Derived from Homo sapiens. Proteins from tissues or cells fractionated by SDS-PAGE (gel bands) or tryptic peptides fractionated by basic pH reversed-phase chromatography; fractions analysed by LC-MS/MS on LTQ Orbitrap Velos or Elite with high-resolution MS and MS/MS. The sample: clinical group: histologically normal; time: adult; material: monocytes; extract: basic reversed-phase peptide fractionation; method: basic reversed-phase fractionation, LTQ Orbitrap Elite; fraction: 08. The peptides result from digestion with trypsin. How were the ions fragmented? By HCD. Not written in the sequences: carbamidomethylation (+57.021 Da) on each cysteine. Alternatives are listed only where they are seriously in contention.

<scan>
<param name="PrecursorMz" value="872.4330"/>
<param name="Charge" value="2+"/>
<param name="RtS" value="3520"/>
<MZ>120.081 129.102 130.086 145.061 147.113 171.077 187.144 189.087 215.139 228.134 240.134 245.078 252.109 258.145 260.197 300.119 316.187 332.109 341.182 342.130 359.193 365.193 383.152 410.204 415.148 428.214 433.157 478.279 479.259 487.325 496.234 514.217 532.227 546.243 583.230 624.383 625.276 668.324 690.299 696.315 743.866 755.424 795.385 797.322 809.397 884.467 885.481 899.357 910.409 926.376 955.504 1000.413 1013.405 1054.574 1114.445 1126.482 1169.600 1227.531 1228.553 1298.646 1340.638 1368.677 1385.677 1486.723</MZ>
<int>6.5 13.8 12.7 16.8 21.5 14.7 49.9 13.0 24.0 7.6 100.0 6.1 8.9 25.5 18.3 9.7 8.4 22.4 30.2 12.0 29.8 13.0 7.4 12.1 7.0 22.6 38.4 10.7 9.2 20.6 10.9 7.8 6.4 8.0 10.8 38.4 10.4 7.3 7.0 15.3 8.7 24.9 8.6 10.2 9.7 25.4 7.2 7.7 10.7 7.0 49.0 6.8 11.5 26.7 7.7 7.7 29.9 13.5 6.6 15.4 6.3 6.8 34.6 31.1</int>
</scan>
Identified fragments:
ion	m/z
y1-18	129.10
y1-17	130.09
b1	145.06
y1	147.11
int(TS-18)	171.08
int(IT-28)	187.14
int(TS)	189.09
int(IT)	215.14
int(NI)	228.13
b2-18	240.13
int(ED)	245.08
int(HN)	252.11
b2	258.15
y2	260.20
int(SED)	332.11
b3-18	341.18
b3	359.19
int(HNI)	365.19
int(MHN)	383.15
b4-18	428.21
int(TSED)	433.16
int(HNIL)	478.28
y4	487.33
int(MHNI)	496.23
y5	624.38
b6	690.30
y13^2	743.87
y6	755.42
y7	884.47
y8	955.50
y9	1054.57
y10	1169.60
y11	1298.65
y12	1385.68
y13	1486.72
Candidates:
- [Carbamyl]-TITSEDVAEMHNILK (confidence 0.99)
Monoisotopic mass: 1742.8509 Da | Mass error: +0.3 ppm | Matched intensity: 76% | Bonds covered: 13 of 14 | From protein: Phosphatidylinositol 5-phosphate 4-kinase type-2 alpha (PIP4K2A, P48426) | Organism: Homo sapiens | Measured neutral mass: 1742.851 Da | Order not fixed by the main ion series: N12-I13